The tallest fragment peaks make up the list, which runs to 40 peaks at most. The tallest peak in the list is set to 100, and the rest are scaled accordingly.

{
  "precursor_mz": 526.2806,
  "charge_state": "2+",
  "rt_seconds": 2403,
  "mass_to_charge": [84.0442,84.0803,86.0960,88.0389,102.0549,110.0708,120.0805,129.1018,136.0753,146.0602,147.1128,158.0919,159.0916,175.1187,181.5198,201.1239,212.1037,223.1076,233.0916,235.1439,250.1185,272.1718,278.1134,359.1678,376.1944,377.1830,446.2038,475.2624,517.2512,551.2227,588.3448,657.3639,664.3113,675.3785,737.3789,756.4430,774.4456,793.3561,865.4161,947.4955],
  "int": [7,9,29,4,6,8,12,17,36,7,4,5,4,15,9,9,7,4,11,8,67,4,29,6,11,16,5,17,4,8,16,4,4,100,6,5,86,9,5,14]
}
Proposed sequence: NYVSLVSNR (confidence 0.99)
Modified residues: none | Elemental formula: C45H74N14O15 | Matched intensity: 73% | Backbone bonds with an ion: 6 of 8 | Species: Toxoplasma gondii | Neutral mass: 1050.547 Da | Residues the ladder does not order: N1-Y2, S7-N8
Interpreted peaks: y6+ = 675.3785, y7+ = 774.4456, a2+ = 250.1185, Y immonium = 136.0753, b2+ = 278.1134, L/I immonium = 86.0960, y4+ = 475.2624, y5+ = 588.3448, b3+ = 377.1830, y1+ = 175.1187, y3+ = 376.1944, internal SL = 201.1239, b3-H2O+ = 359.1678, b4-H2O+ = 446.2038, y1-NH3+ = 158.0919, y7-H2O+ = 756.4430, y6-H2O+ = 657.3639

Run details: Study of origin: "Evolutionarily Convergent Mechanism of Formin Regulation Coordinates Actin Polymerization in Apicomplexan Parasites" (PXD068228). Derived from Toxoplasma gondii ME49. Sample conditions: strain: ME49; extract: in-gel tryptic digest. For digestion, trypsin was used. Data acquired on Orbitrap Eclipse.